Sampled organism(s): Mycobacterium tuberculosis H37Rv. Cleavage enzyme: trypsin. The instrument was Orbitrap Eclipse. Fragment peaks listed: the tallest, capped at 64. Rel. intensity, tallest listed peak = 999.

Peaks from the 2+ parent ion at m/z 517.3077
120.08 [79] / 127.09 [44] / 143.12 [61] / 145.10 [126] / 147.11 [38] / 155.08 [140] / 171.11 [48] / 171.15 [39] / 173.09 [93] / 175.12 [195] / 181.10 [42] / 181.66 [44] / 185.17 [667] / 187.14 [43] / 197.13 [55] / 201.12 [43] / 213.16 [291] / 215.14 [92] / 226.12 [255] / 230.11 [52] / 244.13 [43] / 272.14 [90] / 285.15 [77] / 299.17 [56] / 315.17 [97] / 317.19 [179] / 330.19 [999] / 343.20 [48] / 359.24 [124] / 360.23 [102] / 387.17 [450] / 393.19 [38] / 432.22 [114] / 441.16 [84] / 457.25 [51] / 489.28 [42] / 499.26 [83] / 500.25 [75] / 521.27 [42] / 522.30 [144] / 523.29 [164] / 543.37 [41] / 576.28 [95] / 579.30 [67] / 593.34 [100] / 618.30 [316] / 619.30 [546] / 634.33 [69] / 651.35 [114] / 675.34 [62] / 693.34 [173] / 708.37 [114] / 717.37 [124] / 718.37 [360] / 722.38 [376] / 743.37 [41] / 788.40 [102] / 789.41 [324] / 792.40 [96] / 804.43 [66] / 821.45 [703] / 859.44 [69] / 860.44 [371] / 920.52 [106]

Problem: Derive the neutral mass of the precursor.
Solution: With 1.00728 as the proton mass, (m/z − 1.00728) × 2 = 1032.601 Da.

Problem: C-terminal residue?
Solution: Residue: lysine (K).

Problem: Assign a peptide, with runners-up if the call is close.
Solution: IVVAQYNVK (secure)

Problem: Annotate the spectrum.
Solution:
147.11	y1
185.17	a2
213.16	b2
299.17	internal-VAQ
343.20	y3-NH3
360.23	y3
523.29	y4
651.35	y5
722.38	y6
804.43	y7-NH3
821.45	y7
920.52	y8
Probable second peptide in the scan: ATAAVWDAAR [z=2] - b2 173.09, y1 175.12, b3 244.13, b4 315.17, y3 317.19, y4 432.22, y5 618.30, y6 717.37, y7 788.40, y8 859.44